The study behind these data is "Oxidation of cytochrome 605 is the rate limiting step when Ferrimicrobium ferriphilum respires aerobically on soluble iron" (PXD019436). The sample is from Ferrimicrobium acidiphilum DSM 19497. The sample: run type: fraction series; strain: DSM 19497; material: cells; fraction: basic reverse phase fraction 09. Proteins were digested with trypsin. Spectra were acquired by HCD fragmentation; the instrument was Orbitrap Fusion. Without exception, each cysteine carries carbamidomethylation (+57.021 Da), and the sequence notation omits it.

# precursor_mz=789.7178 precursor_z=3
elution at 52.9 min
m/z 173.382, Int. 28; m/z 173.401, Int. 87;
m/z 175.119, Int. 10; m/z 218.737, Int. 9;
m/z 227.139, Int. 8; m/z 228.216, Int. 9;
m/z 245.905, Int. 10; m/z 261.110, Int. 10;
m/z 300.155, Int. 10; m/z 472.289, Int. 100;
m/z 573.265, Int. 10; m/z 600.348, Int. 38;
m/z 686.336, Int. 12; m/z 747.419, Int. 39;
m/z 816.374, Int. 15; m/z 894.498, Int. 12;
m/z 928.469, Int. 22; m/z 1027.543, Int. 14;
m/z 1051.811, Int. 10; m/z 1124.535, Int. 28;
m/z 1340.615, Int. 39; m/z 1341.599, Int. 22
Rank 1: DAISEAVELVSEDDFFQPSLR, probability 0.99
Mods: none
Calculated mass: 2366.1278 Da
Share of listed intensity explained: 60%
Bonds covered: 10 of 20
From protein: Replicative DNA helicase (dnaB, A0A0D8FY36)
Neutral mass: 2366.132 Da
Residues whose order the peaks leave open: D1-I3, S4-V7, E8-L9, S11-E12, P18-L20
Annotation: {"472.289": "y4", "747.419": "y6", "1340.615": "y11", "600.348": "y5", "1124.535": "y9", "928.469": "b9", "1027.543": "b10", "894.498": "y7", "686.336": "b7", "175.119": "y1", "300.155": "b3"}